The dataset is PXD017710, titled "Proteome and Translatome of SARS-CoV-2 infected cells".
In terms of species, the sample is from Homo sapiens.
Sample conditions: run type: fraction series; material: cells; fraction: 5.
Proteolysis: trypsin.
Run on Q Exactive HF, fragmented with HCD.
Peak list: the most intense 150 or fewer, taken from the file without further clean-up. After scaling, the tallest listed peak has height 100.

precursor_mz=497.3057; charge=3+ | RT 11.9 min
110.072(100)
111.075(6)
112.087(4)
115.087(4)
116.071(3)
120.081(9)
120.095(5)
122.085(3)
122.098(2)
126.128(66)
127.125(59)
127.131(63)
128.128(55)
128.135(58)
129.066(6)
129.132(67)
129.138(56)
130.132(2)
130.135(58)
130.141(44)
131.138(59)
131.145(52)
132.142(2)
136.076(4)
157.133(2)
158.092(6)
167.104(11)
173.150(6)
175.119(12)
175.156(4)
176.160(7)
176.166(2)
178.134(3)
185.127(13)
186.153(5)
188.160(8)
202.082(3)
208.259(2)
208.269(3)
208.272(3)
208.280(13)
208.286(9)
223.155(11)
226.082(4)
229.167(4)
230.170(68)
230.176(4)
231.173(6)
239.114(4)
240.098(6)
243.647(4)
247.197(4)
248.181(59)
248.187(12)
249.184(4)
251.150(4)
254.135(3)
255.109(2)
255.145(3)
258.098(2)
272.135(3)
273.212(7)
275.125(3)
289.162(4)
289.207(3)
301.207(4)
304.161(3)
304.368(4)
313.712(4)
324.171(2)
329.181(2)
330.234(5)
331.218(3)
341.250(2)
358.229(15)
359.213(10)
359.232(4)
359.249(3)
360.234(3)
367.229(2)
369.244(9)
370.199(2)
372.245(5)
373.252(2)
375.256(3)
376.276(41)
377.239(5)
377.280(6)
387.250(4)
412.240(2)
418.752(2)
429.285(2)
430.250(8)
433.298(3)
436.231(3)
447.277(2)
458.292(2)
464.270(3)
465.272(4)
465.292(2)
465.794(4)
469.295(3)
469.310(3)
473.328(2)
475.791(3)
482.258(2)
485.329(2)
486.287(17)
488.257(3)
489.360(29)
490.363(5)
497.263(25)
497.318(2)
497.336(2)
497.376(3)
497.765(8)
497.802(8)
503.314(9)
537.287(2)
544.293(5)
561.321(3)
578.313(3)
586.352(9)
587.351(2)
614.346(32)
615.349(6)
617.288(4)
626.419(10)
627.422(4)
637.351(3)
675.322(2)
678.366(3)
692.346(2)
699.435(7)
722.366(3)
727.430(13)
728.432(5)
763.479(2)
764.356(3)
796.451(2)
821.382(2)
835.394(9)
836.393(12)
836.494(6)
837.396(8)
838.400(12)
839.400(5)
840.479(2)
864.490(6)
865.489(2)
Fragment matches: 376.276 y1 +K(tmt), 489.360 y2 +I, 626.419 y3 +H, 313.712 y3++, 763.479 y4 +H, 358.229 b1 +(tmt)-Q, 486.287 b2 +Q, 614.346 b3 +Q, 727.430 b4 +I, 864.490 b5 +H, 359.249 y1-NH3, 330.234 a1, 458.292 a2, 586.352 a3, 699.435 a4, 836.494 a5, 110.072 H immonium, 230.170 intact tag, 126.128 reporter, 127.125 reporter, 127.131 reporter, 128.128 reporter, 128.135 reporter, 129.132 reporter, 129.138 reporter, 130.132 reporter, 130.135 reporter, 130.141 reporter, 131.138 reporter, 131.145 reporter, 111.075 H immonium isotope, 132.142 reporter isotope, 231.173 intact tag isotope, 359.232 b1 isotope, 377.280 y1 isotope, 490.363 y2 isotope, 587.351 a3 isotope, 615.349 b3 isotope, 627.422 y3 isotope, 728.432 b4 isotope, 865.489 b5 isotope
Leading candidate: (tmt)-QQQIHHIK(tmt) (confident)
Chemical formula: C61[13C]8H114N18[15N]2O16 | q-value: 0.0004 | From protein: Vam6/Vps39-like protein (VPS39, Q96JC1) | Protein positions: 342-349 | Stretches of unproven order: none